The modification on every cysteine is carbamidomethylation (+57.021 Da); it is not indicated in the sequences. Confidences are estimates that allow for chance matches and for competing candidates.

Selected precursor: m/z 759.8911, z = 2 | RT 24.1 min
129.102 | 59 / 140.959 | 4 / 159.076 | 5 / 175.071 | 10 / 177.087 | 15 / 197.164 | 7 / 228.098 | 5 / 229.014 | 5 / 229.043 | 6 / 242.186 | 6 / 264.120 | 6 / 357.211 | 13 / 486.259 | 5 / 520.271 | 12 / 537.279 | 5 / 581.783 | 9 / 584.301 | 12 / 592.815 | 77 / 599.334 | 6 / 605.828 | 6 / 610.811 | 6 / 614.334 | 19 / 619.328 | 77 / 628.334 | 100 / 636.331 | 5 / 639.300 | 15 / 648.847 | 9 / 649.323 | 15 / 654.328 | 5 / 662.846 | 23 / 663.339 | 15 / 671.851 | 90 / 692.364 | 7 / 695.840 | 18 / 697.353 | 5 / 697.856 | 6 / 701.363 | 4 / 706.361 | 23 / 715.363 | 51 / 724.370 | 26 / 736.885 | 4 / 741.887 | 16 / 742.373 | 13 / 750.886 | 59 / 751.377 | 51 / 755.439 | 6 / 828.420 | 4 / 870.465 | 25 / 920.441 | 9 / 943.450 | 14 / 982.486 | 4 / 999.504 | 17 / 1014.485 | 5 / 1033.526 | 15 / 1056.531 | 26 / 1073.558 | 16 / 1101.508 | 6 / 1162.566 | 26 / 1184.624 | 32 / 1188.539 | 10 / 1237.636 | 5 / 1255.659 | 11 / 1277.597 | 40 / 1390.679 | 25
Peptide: KLDELRDEGKASSA
Match confidence: secure, 99%
Not ruled out: -
Modifications: none
Error: -0.6 ppm
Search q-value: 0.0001
Protein match: Albumin (ALB, P02768)
Position in protein: 205-218
Species: Homo sapiens
Neutral mass: 1517.768 Da
Marked peaks: y2-18 at 159.076; SS internal at 175.071; y2 at 177.087; b2 at 242.186; y3 at 264.120; b3 at 357.211; b4 at 486.259; y6 at 520.271; y11(2+) at 581.783; b10-17(2+) at 584.301; b10(2+) at 592.815; b5 at 599.334; b11-18(2+) at 619.328; b11(2+) at 628.334; y12(2+) at 639.300; b12-18(2+) at 662.846; b12-17(2+) at 663.339; b12(2+) at 671.851; y13(2+) at 695.840; b13-18(2+) at 706.361; b13(2+) at 715.363; p-18(2+) at 750.886; p-17(2+) at 751.377; b6 at 755.439; b7 at 870.465; y9 at 920.441; b8-17 at 982.486; b8 at 999.504; y10 at 1033.526; b9 at 1056.531; y11 at 1162.566; b10 at 1184.624; b11 at 1255.659; y12 at 1277.597; y13 at 1390.679

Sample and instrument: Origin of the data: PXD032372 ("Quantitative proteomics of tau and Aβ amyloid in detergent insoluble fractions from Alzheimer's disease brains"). The analysed material came from Homo sapiens. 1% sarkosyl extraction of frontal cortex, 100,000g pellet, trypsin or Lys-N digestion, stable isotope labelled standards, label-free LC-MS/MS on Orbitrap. Recorded for this sample: material: frontal cortex; clinical group: Alzheimer's disease. Digestion was done with Lys-N. Instrument used: Orbitrap Eclipse. Fragmentation used: HCD.